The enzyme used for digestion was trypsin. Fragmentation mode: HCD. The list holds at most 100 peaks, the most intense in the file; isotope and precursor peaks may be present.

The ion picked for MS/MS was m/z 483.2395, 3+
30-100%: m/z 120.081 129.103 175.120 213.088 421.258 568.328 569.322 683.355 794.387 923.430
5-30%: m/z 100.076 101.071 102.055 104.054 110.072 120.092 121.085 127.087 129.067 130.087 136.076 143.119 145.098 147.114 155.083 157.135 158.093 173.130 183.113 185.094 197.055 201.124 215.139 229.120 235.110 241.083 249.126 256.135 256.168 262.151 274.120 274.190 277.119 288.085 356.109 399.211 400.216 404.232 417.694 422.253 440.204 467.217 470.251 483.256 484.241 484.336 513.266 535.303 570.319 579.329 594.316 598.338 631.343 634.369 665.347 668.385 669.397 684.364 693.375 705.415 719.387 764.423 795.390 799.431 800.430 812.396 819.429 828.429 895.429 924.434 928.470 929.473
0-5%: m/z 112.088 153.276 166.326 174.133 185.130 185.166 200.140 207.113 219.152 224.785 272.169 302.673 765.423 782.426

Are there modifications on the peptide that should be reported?
No, there is none to report.

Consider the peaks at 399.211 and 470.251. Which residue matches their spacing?
The gap comes to 71.040. The residue that fits is alanine (A), residue mass 71.037.

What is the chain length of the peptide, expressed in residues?
Its length is 13 residues.

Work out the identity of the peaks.
- y1 +R, 175.120
- y2 +S, 262.151
- y3 +H, 399.211
- y4 +A, 470.251
- y5 +V, 569.322
- y6 +V, 668.385
- y7 +M, 799.431
- y8 +E, 928.470
- b2 +LD, 229.120
- y1-NH3, 158.093
- a2, 201.124
- E immonium, 102.055
- M immonium, 104.054
- H immonium, 110.072
- R-NH3 immonium, 112.088
- F immonium, 120.081
- F immonium isotope, 121.085
- y5 isotope, 570.319
- y7 isotope, 800.430
- y8 isotope, 929.473

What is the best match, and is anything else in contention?
LDGSFEMVVAHSR
Confidence: confident
Other contenders: -

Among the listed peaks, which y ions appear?
y1, y2, y3, y4, y5, y6, y7 and y8.

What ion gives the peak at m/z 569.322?
For m/z 569.322, the assignment is y5: the last 5 residues (VAHSR), charge 1+.

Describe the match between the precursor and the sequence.
The computed m/z is 483.2381; the error is therefore +2.8 ppm.